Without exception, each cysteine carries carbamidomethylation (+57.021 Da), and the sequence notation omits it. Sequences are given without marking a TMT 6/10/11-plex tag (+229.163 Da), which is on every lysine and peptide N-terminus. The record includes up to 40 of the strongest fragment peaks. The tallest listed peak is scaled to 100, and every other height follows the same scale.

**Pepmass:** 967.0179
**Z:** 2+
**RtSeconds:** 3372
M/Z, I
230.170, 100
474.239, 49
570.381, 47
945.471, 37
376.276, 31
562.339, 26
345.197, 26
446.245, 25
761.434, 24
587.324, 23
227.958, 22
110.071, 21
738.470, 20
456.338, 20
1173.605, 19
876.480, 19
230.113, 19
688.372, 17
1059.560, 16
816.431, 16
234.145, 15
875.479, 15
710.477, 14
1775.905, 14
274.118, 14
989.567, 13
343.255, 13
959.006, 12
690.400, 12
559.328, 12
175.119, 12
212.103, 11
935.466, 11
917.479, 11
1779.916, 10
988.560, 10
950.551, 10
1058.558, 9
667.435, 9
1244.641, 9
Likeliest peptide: DELTQEINAQGEK
Match confidence: 99%
Mods: only the fixed ones
Precursor error: +0.3 ppm
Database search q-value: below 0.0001
Observed mass: 1932.021 Da
Order not shown by the fragments: G11-E12
Peaks accounted for:
| m/z | ion |
|---|---|
| 212.103 | internal-TQ-H2O |
| 230.113 | internal-TQ |
| 230.170 | intact tag |
| 345.197 | b1 |
| 376.276 | y1 |
| 446.245 | a2 |
| 474.239 | b2 |
| 559.328 | a3 |
| 562.339 | y3 |
| 587.324 | b3 |
| 688.372 | b4 |
| 690.400 | y4 |
| 761.434 | y5 |
| 816.431 | b5 |
| 875.479 | y6 |
| 917.479 | a6 |
| 945.471 | b6 |
| 988.560 | y7 |
| 1058.558 | b7 |

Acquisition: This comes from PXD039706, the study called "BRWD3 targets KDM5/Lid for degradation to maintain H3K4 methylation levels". Sample source (organism): Drosophila melanogaster. Conditions of this sample: material: embryos; time: 18-24 h after egg laying; extract: anti-HA immunoprecipitation; mixed conditions: BRWD3-HA IP and Oregon-R control IP, 3 replicates each. For digestion, trypsin was used. Instrument: Orbitrap Fusion; fragmentation: HCD.